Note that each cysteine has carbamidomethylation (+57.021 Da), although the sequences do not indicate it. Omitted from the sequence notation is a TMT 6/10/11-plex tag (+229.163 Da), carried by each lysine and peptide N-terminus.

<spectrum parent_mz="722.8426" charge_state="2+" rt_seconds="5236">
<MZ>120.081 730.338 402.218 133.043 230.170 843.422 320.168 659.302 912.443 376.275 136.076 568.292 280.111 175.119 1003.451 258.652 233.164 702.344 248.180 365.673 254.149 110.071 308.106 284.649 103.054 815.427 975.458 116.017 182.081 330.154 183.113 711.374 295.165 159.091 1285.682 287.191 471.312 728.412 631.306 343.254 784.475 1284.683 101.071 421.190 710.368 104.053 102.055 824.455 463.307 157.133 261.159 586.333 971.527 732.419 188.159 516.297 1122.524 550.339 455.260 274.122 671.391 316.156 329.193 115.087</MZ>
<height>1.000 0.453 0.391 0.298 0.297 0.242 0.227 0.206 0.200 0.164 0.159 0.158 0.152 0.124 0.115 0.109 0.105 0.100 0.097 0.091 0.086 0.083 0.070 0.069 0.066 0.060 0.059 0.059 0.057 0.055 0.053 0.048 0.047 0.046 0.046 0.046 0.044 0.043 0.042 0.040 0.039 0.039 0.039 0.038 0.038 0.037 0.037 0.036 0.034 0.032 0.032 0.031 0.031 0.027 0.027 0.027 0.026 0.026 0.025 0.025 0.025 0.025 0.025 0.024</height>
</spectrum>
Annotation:
- 120.08: immonium F
- 133.04: immonium C(cam)
- 136.08: immonium Y
- 182.08: y1
- 230.17: whole tag
- 233.16: int FL-CO
- 261.16: int FL
- 274.12: int LC
- 280.11: int CF-CO
- 287.19: b1
- 295.17: y2
- 308.11: int CF
- 402.22: b2
- 421.19: int LCF
- 631.31: a4
- 659.30: b4
- 702.34: a5
- 730.34: b5
- 815.43: a6
- 843.42: b6
- 975.46: a7
- 1003.45: b7
Suggested sequence: GDPCALCFLY
P(correct): 0.99
PTMs: only the fixed ones | Elemental formula: C62[13C]4H98N13[15N]O18S2 | Monoisotopic mass: 1443.6729 Da | Matched intensity: 61% | Cleavages seen: 8 of 9 | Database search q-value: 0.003 | Termini: one end was not made by the enzyme | Stretches of unproven order: P3-C4

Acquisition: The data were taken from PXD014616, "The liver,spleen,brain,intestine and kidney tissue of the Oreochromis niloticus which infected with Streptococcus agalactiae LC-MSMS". The origin of the sample is Oreochromis niloticus niloticus. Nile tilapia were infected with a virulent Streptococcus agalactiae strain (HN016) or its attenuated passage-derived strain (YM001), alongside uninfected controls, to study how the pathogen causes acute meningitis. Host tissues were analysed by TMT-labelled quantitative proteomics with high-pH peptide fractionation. Tissue lysis in urea/SDS, reduction, alkylation, trypsin digestion, TMT labelling, pooling, high-pH reversed-phase fractionation, then nanoLC C18 with Q Exactive MS/MS (m/z 350-1300). Conditions of this sample: fraction: 10. Peptides were generated by digestion with trypsin. Fragmentation was carried out by HCD, with Q Exactive as the instrument.